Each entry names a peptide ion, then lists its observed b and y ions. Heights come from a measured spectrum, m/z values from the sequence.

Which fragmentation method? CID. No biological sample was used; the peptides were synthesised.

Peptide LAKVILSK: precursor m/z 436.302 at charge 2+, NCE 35
344.242 : 100 y6++
559.381 : 79 y5
687.476 : 75 y6
379.760 : 50 y7++
460.313 : 39 y4
412.292 : 26 b4
758.513 : 23 y7
234.145 : 18 y2
347.229 : 17 y3
638.460 : 17 b6
185.128 : 16 b2
525.376 : 15 b5
725.492 : 13 b7
147.113 : 10 y1
313.223 : 7 b3
363.250 : 2 b7++

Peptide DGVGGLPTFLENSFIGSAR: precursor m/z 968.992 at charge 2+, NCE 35
1438.733 : 100 y13
833.433 : 19 y16++
719.870 : 16 y13++
980.480 : 15 y9
1093.564 : 15 y10
499.251 : 13 b6
851.437 : 10 y8
390.210 : 8 y4
1240.632 : 7 y11
1547.774 : 6 b15
737.394 : 5 y7
503.294 : 4 y5
776.412 : 4 y14++
844.420 : 4 b9
957.504 : 4 b10
650.362 : 3 y6
882.968 : 3 y17++
1086.547 : 3 b11
697.352 : 2 b8
804.923 : 2 y15++
911.478 : 2 y18++
1200.589 : 2 b12
1287.622 : 2 b13
1341.680 : 2 y12
1434.690 : 2 b14
1551.817 : 1 y14
1665.859 : 1 y16

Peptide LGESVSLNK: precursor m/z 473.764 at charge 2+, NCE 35
461.272 : 100 y4
647.372 : 96 y6
776.415 : 72 y7
833.436 : 67 y8
560.340 : 40 y5
171.113 : 33 b2
300.155 : 30 b3
261.156 : 20 y2
387.187 : 18 b4
374.240 : 16 y3
486.256 : 15 b5
388.711 : 9 y7++
686.372 : 6 b7
573.288 : 5 b6
800.415 : 4 b8
147.113 : 3 y1
280.674 : 3 y5++
417.222 : 2 y8++

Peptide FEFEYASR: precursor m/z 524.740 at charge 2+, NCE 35
772.362 : 100 y6
277.118 : 50 b2
496.251 : 37 y4
248.629 : 31 y4++
625.294 : 18 y5
333.188 : 10 y3
424.187 : 9 b3
553.229 : 9 b4
386.685 : 7 y6++
262.151 : 4 y2
716.293 : 4 b5
787.330 : 3 b6
313.151 : 2 y5++
451.206 : 2 y7++
901.405 : 2 y7
175.119 : 1 y1

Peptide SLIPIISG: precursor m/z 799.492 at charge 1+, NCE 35
486.292 : 100 y5
637.428 : 65 b6
724.460 : 30 b7
524.344 : 18 b5
411.260 : 8 b4
599.376 : 7 y6
276.155 : 2 y3
314.207 : 2 b3

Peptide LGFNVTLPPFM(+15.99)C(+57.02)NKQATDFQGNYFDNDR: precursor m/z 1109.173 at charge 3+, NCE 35
1291.047 : 100 y21++
1398.113 : 23 y23++
1347.589 : 8 y22++
745.424 : 6 b7
1000.412 : 4 y8
1275.539 : 4 y10
746.310 : 3 y12++
1242.521 : 3 y20++
1390.566 : 3 y11
1447.647 : 3 y24++
531.293 : 2 b5
632.340 : 2 b6
666.284 : 2 y5
939.530 : 2 b9
1046.943 : 2 y17++
1086.598 : 2 b10
1163.553 : 2 b20++
1491.614 : 2 y12
1504.669 : 2 y25++
829.348 : 1 y6
842.477 : 1 b8
909.906 : 1 y15++
968.476 : 1 b17++
1099.524 : 1 b19++
1128.470 : 1 y9
1233.634 : 1 b11
1404.151 : 1 b24++
1461.665 : 1 b25++
1562.651 : 1 y13
1576.200 : 1 b27++

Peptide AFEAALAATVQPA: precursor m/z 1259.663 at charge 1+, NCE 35
1073.563 : 100 b11
945.504 : 94 b10
745.388 : 69 b8
674.351 : 31 b7
846.436 : 31 b9
1170.615 : 19 b12

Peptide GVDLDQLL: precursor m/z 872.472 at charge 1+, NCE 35
741.378 : 100 b7
628.294 : 16 b6
716.383 : 4 y6
500.235 : 3 b5
272.124 : 2 b3
373.245 : 2 y3
385.208 : 2 b4
488.271 : 2 y4
601.356 : 1 y5

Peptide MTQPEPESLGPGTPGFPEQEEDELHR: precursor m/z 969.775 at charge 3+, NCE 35
1274.085 : 100 y23++
791.860 : 32 y13++
1161.038 : 22 y21++
947.932 : 17 y17++
641.289 : 11 y10++
919.421 : 9 y16++
1325.604 : 7 b13
1013.461 : 4 b9
1047.990 : 4 y19++
1004.474 : 3 y18++
1281.571 : 3 y10
361.154 : 2 b3
554.305 : 2 y4
587.249 : 2 b5
1070.482 : 2 b10
1225.559 : 2 y22++
1626.747 : 2 b16
714.823 : 1 y11++
842.384 : 1 y14++
1582.713 : 1 y13